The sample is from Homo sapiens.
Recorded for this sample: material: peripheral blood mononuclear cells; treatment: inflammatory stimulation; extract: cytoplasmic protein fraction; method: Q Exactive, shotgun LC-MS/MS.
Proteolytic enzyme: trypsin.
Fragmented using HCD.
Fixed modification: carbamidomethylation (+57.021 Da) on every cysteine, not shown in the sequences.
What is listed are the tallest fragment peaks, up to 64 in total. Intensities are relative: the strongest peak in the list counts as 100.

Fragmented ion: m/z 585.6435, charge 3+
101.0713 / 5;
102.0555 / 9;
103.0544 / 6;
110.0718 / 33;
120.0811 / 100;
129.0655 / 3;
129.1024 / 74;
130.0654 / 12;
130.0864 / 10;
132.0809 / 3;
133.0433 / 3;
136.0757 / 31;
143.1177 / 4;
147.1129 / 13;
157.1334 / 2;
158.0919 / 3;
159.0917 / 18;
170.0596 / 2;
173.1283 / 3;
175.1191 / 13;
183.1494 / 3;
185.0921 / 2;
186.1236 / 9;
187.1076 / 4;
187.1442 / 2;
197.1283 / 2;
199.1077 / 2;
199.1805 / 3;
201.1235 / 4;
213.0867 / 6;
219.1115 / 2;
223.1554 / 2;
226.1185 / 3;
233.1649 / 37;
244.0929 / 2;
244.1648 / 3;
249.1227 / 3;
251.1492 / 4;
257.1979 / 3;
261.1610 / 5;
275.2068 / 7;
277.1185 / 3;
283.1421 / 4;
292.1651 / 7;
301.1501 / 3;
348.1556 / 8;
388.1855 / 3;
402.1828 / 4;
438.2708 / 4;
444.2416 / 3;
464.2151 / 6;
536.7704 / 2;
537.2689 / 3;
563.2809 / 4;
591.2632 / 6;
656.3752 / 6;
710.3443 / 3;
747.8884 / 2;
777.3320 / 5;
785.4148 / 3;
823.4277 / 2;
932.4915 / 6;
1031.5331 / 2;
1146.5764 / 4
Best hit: FIYGKDVFEAFYKK
ID confidence: near certain
Error: +0.4 ppm; Explained intensity: 66%; Protein: Cullin-4B (CUL4B, Q13620); Taxon: Homo sapiens; Observed mass: 1753.909 Da; Order taken from the database: F1-I2, Y3-K5, D6-V7, A10-F11
What each peak is: y1 at 147.1129, y2 at 275.2068, y3 at 438.2708, y5 at 656.3752, y6 at 785.4148, y7 at 932.4915, y9 at 1146.5764, y12++ at 747.8884, b2 at 261.1610, b7 at 823.4277, y1-H2O at 129.1024, y1-NH3 at 130.0864, y2-H2O at 257.1979, a2 at 233.1649, int. GK at 186.1236, int. AF at 219.1115, int. FE-CO at 249.1227, int. FE at 277.1185, int. YK at 292.1651, int. GKD at 301.1501, int. FEA at 348.1556, int. YGKD at 464.2151, Imm-E at 102.0555, Imm-F at 120.0811, Imm-Y at 136.0757